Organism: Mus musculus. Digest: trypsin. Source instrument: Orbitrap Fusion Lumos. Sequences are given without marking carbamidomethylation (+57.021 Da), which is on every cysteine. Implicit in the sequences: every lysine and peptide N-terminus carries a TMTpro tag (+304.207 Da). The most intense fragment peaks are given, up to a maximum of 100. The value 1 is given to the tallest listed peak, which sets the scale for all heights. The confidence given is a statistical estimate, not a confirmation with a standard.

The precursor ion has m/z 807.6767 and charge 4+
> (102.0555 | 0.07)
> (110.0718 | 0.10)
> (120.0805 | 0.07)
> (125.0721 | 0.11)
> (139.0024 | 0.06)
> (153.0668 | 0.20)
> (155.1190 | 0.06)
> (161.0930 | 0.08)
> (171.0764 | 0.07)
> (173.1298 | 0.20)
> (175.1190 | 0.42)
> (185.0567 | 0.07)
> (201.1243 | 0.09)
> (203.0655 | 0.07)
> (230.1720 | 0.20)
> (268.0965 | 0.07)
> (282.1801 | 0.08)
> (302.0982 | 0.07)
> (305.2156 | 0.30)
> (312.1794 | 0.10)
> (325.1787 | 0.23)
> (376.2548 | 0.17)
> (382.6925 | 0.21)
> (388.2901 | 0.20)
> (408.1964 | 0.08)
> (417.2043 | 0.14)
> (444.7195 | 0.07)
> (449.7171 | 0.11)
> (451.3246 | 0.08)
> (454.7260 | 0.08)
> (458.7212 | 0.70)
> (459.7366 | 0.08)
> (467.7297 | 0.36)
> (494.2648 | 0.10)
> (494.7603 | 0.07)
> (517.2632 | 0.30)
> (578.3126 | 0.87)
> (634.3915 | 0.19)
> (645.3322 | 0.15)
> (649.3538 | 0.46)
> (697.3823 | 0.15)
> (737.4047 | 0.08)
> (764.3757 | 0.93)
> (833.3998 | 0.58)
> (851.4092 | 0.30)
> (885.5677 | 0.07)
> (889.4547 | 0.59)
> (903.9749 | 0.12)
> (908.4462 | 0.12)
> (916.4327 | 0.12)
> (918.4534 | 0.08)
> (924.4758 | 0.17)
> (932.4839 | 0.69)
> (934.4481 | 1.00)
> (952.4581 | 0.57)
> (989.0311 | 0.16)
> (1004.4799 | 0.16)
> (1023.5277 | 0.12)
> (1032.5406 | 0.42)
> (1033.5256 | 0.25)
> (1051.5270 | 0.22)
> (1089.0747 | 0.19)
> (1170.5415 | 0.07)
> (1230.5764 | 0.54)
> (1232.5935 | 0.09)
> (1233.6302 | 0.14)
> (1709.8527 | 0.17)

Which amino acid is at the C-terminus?
It is arginine (R).

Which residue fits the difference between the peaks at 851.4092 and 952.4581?
The residue matching the gap of 101.0489 is threonine (T), residue mass 101.0477.

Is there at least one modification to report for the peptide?
No.

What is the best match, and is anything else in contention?
ASDADSTVLSIGGSKPEDMLWFHR [very strong]

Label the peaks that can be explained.
b7-H2O+ 934.45
b5+ 764.38
b3+ 578.31
y13++ 932.48
y6+ 889.45
b6-H2O+ 833.40
b7+ 952.46
y9+ 1230.58
b4+ 649.35
y15++ 1032.54
y1+ 175.12
whole tag 305.22
b6+ 851.41
b8-H2O+ 1033.53
b8+ 1051.53
int(TV-CO) 173.13
int(GGSK) 634.39
y16++ 1089.07
b1+ 376.25
y7+ 1004.48
y14++ 989.03
y4+ 645.33
b10-H2O+ 1233.63
y15-H2O++ 1023.53
y12++ 903.97
Imm-H 110.07
y2+ 312.18
int(TV) 201.12
int(SD) 203.07
int(DAD) 302.10
int(SD-H2O) 185.06
Imm-E 102.06
Imm-F 120.08